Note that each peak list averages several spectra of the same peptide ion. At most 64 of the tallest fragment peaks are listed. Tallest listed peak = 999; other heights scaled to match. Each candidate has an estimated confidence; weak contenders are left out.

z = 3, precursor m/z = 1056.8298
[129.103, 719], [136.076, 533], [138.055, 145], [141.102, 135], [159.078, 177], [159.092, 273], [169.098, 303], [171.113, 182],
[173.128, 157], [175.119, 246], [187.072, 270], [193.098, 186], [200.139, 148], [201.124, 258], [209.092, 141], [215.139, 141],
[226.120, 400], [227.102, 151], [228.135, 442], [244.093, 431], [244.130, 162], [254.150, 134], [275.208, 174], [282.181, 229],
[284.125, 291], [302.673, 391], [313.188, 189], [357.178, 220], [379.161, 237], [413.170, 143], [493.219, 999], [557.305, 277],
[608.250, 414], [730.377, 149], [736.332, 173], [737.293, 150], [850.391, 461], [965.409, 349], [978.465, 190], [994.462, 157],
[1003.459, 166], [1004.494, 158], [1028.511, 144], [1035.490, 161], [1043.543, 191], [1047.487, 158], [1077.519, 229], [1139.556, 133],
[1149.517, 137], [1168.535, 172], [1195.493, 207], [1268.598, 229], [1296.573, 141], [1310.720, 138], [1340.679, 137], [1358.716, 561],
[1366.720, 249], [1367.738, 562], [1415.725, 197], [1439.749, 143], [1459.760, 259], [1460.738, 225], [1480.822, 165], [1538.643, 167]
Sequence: NLELQQSSQNQVDSSTIFNGIEGAEMSNK
Confidence in the match: probable, 90%
Modified residues: none
Molecular formula: C130H210N38O52S
Monoisotopic mass: 3167.4677 Da
Share of listed intensity explained: 19%
Bonds covered: 9 of 28
Order not shown by the fragments: N1-L2, L4-Q9, N10-I17, I21-E22, G23-A24, E25-K29
What each peak is:
129.103 → y1-H2O
200.139 → a2
228.135 → b2
244.130 → y2-NH3
357.178 → b3
608.250 → y5
736.332 → y7
978.465 → y9
1028.511 → b9
1035.490 → y10
1149.517 → y11
1296.573 → y12

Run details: Sample source (organism): Escherichia coli. Fragmentation technique: HCD.